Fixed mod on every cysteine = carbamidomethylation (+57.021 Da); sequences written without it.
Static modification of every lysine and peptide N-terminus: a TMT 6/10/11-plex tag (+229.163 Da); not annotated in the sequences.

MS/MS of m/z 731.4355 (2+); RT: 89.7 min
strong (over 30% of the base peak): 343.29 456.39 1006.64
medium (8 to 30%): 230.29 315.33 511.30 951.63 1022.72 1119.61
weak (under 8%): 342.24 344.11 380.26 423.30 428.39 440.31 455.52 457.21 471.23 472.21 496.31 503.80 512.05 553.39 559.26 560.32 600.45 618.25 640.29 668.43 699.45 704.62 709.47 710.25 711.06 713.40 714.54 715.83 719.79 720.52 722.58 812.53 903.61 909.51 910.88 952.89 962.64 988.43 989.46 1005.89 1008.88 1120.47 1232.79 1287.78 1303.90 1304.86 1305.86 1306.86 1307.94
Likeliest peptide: LLPPTAEAPPAR (confidence 99%)
Modifications: only the fixed ones
Calculated mass: 1460.8554 Da
Precursor mass error: +0.7 ppm
From protein: Uncharacterized protein (PAPYR_7772, A0ABQ8UHE5)
Residues: 464-475
Protein's organism: Paratrimastix pyriformis
Measured neutral mass: 1460.856 Da
Residues whose order the peaks leave open: P4-E7, P9-A11
Assigned peaks: 315.33 = a1; 343.29 = y3 or b1; 423.30 = y4-NH3; 428.39 = a2; 440.31 = y4; 455.52 = y9++; 456.39 = b2; 457.21 = b2 isotope; 503.80 = y10++; 511.30 = y5; 722.58 = p-H2O++; 909.51 = y9; 951.63 = b7; 1006.64 = y10; 1022.72 = b8; 1119.61 = y11; 1120.47 = y11 isotope; 1287.78 = b11

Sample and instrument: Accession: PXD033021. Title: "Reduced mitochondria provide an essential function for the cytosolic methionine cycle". The sample was sourced from Paratrimastix pyriformis. Recorded for this sample: material: cells; tmt channels: differential centrifugation subcellular fractions (LOPIT). Digestion enzyme: trypsin. These are CID spectra acquired on Orbitrap Fusion. Low-resolution MS/MS; allow 0.5 m/z on fragment masses.